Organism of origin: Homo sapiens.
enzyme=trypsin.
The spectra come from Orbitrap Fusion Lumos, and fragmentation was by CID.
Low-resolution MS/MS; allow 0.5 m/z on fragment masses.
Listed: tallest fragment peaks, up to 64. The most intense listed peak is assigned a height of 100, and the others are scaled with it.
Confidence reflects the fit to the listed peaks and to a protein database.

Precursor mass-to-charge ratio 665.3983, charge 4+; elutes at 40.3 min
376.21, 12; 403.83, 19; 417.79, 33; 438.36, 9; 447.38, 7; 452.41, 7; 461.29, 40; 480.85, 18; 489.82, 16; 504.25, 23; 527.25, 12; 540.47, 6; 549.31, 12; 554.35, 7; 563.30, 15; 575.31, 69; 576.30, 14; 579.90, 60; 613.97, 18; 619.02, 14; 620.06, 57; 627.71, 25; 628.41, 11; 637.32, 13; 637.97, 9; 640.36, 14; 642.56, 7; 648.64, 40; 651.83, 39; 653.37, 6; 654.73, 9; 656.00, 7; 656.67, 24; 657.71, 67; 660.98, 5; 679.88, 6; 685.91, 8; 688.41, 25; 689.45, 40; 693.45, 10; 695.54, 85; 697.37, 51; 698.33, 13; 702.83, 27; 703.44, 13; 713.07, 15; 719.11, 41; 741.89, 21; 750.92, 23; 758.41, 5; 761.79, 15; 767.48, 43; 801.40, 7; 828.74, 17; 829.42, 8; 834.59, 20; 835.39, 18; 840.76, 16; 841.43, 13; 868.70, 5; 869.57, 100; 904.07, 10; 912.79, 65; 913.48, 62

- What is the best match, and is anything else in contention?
  1) [+229.1629]-IIALGHSGFEMDK[+229.1629]LIAQK[+229.1629] (prob. 99%)

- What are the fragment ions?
  y1 (376.21); b6++ (417.79); b7++ (461.29); b8++ (489.82); y2 (504.25); b3 (527.25); b9-H2O++ (554.35); b9++ (563.30); y3 (575.31); y3 isotope (576.30); y6++ or y11+++ (579.90); b13+++ (620.06); y7++ (637.32); b4 (640.36); b14+++ (657.71); parent-H2O++++ (660.98); y4 (688.41); b11++ (693.45); b15+++ (695.54); b5 (697.37); b5 isotope (698.33); b16+++ (719.11); b12++ (750.92); y9-H2O++ (758.41); y9++ (767.48); y5 (801.40); y10++ (841.43); y11++ (869.57); y12++ (912.79)

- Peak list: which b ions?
  b3, b4, b5, b6, b7, b8, b9, b11, b12, b13, b14, b15 and b16.